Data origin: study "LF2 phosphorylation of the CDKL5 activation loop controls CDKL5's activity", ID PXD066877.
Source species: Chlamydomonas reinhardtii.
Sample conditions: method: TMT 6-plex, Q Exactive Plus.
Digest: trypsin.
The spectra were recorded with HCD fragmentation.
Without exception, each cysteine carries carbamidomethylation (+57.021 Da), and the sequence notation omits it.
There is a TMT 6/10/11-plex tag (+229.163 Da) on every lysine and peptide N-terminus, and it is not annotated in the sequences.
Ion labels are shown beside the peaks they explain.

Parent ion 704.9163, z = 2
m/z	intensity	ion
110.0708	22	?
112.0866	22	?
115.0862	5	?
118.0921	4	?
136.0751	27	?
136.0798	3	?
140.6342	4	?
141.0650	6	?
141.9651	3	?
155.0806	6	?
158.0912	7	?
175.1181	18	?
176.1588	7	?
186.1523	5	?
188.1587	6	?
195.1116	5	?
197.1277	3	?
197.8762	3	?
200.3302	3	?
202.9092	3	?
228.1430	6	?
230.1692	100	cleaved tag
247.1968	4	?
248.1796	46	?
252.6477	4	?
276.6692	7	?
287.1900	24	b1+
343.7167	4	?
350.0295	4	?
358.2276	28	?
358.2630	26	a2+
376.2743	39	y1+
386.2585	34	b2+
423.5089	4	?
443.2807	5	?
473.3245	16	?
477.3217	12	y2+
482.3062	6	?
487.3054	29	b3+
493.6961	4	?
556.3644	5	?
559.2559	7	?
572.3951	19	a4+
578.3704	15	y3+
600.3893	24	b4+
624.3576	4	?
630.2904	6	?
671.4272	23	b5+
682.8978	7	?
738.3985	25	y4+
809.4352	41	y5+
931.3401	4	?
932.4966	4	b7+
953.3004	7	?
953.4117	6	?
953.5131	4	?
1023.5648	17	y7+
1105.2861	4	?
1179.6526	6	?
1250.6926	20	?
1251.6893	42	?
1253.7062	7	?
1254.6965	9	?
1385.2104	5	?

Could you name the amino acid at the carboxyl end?
Lysine, symbol K.

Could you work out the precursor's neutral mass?
1407.818 Da, where the mass equals 2 times (m/z − 1.00728).

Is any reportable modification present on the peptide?
No, none.

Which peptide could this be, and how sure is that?
GVTIACTTK [0.99]

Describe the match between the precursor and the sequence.
A theoretical m/z of 704.9153 puts the error at +1.4 ppm.